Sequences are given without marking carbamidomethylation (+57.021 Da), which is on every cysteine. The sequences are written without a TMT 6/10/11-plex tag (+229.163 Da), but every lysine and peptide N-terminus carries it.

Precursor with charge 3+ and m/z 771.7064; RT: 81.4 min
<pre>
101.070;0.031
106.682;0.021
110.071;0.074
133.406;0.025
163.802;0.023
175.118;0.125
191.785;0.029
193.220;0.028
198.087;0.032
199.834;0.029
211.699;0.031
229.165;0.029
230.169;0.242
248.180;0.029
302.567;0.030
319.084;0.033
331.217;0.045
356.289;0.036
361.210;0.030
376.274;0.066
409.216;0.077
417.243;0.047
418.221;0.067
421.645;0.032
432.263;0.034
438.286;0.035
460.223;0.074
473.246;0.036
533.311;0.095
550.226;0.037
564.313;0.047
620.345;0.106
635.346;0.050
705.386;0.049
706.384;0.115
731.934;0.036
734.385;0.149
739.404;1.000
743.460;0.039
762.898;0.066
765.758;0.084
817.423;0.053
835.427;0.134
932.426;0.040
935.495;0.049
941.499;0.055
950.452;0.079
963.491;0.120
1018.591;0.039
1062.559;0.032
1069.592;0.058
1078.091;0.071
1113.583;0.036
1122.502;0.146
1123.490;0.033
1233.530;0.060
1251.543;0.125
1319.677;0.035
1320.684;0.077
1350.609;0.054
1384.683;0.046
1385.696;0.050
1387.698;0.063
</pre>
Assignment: TTTSNTQVEGDDEAAFLER
Reliability: 0.99
Alternatives: none found
Modified residues: only the fixed ones
Formula: C93[13C]4H154N25[15N]O39
Mass error: +0.1 ppm
Matched intensity: 45%
Backbone bonds with an ion: 16 of 18
Measured neutral mass: 2312.097 Da
Order not shown by the fragments: G10-D11, L17-E18
Fragment annotation: 230.17 whole tag, 734.39 b5, 1122.50 y10, 835.43 b6, 175.12 y1, 1251.54 y11, 963.49 b7, 706.38 y6, 620.35 b4, 533.31 b3, 950.45 y8, 409.22 y7-H2O²⁺, 418.22 y7²⁺, 1233.53 y11-H2O, 1350.61 y12, 817.42 b6-H2O, 635.35 y5, 935.50 a7, 564.31 y4, 417.24 y3, 331.22 b1, 932.43 y17-H2O²⁺, 432.26 b2, 1062.56 b8, 101.07 immonium Q

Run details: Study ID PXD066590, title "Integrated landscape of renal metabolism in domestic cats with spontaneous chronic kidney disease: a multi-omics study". Biological source: Felis catus. Recorded for this sample: material: kidney cortex. Digestion of the proteins employed trypsin. Measurements were performed with Orbitrap Fusion Lumos as the instrument.